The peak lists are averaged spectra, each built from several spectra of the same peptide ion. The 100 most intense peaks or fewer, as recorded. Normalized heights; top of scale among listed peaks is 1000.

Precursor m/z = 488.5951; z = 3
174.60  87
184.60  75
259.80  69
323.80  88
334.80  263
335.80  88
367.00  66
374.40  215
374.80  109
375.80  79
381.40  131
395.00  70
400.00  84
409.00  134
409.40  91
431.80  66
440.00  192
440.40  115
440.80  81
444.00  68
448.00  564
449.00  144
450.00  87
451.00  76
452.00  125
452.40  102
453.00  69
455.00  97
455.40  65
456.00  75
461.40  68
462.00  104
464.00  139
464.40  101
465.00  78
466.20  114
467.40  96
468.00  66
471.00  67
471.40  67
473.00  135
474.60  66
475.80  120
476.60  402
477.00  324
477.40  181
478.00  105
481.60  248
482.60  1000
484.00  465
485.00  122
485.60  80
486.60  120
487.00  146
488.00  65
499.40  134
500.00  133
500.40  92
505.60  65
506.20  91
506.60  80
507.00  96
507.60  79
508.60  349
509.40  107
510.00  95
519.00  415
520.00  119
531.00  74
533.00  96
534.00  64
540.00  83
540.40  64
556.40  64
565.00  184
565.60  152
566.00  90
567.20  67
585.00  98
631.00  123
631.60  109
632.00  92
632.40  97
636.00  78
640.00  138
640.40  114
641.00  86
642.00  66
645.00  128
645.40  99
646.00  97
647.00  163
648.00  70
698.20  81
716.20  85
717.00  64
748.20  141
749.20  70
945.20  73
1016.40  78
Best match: LASLVTMTQALC[+57.0215]R
Conf.: 99%
Calculated monoisotopic mass: 1462.7636 Da
Ion assignments:
y2	334.80
b4-H2O	367.00
y6^2	374.40
b8^2	409.00
y7^2	440.00
y3	448.00
y3+i	449.00
b9^2	473.00
prec-H2O^3	482.60
b5	484.00
b5+i	485.00
b10^2	508.60
y4	519.00
y4+i	520.00
y9^2	540.00
b11^2	565.00
b6	585.00
y11^2	640.00
b12^2	645.00
y5	647.00
y5+i	648.00
b7	716.20
y6	748.20
y6+i	749.20
b9	945.20
b10	1016.40

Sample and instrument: The biological source of the sample is Danio rerio. For these spectra the fragmentation method was CID. Fragment masses are of low resolution, good to about 0.5 m/z.